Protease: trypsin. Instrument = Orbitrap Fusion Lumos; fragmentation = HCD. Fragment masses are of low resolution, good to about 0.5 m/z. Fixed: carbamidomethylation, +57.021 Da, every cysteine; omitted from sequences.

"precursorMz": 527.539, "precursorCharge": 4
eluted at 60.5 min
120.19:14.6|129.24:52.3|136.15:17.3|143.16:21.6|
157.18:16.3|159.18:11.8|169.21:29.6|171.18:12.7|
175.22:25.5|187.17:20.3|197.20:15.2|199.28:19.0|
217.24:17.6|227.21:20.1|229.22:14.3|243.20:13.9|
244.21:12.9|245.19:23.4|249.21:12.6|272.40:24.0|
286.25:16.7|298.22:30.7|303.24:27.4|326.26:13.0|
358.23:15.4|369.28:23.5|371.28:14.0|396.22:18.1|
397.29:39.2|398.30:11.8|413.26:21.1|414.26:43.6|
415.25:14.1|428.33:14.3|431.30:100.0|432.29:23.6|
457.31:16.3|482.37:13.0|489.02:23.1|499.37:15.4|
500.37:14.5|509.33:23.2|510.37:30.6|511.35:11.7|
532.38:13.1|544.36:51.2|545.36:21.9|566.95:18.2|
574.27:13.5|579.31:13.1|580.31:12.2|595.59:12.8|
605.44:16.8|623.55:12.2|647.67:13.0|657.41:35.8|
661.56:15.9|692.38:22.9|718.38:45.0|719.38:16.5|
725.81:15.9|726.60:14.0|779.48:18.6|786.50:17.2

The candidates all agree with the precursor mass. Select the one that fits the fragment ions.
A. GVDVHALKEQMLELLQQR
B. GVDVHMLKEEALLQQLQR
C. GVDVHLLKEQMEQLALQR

Answer: A (GVDVHALKEQMLELLQQR). b and y ions with a match: 15 for A, 10 for B and 9 for C.

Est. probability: 99%
Ions assigned: y_1 at 175.22, y_2 at 303.24, y_3 at 431.30, y_4 at 544.36, y_5 at 657.41, y_6 at 786.50, y_12³⁺ at 510.37, b_2 at 157.18, b_4 at 371.28, b_6 at 579.31, b_7 at 692.38, b_12²⁺ at 661.56, y_2-NH3 at 286.25, y_3-H2O at 413.26, y_3-NH3 at 414.26, a_2 at 129.24, y_3-NH3 M+1 at 415.25, y_3 M+1 at 432.29, y_4 M+1 at 545.36